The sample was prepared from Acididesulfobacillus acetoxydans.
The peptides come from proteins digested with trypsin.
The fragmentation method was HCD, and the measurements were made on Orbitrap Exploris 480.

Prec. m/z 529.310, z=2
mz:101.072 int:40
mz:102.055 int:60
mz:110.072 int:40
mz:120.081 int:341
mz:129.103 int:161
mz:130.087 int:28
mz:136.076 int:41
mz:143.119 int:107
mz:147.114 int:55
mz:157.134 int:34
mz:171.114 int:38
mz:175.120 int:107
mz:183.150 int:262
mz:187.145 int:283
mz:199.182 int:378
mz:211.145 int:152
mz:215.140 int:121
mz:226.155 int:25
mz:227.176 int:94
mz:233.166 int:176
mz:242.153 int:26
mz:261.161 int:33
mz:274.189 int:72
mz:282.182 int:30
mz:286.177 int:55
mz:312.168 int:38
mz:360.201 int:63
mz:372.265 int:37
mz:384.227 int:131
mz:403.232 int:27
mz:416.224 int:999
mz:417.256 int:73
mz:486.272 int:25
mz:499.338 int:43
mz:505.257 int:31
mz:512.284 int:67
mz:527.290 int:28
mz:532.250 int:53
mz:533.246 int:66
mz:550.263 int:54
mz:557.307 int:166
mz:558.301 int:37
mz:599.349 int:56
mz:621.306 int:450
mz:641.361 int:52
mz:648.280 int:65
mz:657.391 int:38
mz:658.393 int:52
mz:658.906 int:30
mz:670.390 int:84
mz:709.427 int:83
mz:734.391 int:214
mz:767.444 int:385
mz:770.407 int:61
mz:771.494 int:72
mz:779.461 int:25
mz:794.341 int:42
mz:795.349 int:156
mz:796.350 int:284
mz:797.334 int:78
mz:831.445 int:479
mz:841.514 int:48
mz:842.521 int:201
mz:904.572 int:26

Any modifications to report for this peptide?
The answer is yes: oxidation on M6.

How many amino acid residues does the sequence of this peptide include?
It has 9 residues.

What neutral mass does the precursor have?
That works out to 1056.605 Da: (m/z − 1.00728) × 2.

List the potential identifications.
LIPLAM[+15.9949]EVR
ID confidence: firm, 99%
Close rivals: nothing close

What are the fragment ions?
175.120 y1+; 274.189 y2+; 403.232 y3+; 550.263 y4+; 621.306 y5+; 734.391 y6+; 831.445 y7+; 416.224 y7++; 227.176 b2+; 486.272 y4-CH4SO+; 533.246 y4-NH3+; 557.307 y5-CH4SO+; 670.390 y6-CH4SO+; 767.444 y7-CH4SO+; 384.227 y7-CH4SO++; 199.182 a2+; 282.182 internal PLA; 102.055 E immonium

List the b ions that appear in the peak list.
b2.

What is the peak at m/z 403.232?
That's y3+ at m/z 403.232, in other words the last 3 residues (EVR), charge 1+.

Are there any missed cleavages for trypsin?
Zero missed sites.

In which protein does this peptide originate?
CO-methylating acetyl-CoA synthase (DEACI_1304, A0A8S0WGF2), residues 298 to 306.